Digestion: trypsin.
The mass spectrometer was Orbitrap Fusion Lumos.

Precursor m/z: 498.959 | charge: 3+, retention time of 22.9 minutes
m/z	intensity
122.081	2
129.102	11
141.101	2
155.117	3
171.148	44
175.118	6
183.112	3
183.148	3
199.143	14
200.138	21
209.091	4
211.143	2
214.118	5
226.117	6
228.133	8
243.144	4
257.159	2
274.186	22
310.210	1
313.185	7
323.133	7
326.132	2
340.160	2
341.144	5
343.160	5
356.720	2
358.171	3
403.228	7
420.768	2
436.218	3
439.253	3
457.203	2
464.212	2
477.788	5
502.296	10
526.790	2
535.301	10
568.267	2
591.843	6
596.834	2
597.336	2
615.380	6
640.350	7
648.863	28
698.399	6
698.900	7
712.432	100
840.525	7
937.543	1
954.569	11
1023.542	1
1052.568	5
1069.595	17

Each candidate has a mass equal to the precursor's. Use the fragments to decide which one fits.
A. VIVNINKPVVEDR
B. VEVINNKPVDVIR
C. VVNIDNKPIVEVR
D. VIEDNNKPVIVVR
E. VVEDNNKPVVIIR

C. Matches (b and y ions) = 4 for A, 3 for B, 18 for C, 3 for D and 4 for E.

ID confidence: 0.99
Marked peaks:
y1	175.118
y2	274.186
y3	403.228
y4	502.296
y5	615.380
y6	712.432
y6 2+	356.720
y7	840.525
y7 2+	420.768
y8	954.569
y8 2+	477.788
y9	1069.595
y9 2+	535.301
y10 2+	591.843
y11 2+	648.863
y12 2+	698.399
b2	199.143
b3	313.185
y2-NH3	257.159
y8-NH3	937.543
y9-NH3	1052.568
y9-NH3 2+	526.790
y11-NH3 2+	640.350
a2	171.148
int(PI-CO)	183.148
int(NI-CO)	200.138
int(PI)	211.143
int(VN)	214.118
int(NI)	228.133
int(NK)	243.144
int(PIV)	310.210
int(NID)	343.160
int(DNK)	358.171
int(PIVE)	439.253
int(NIDN)	457.203
y12 2+ iso1	698.900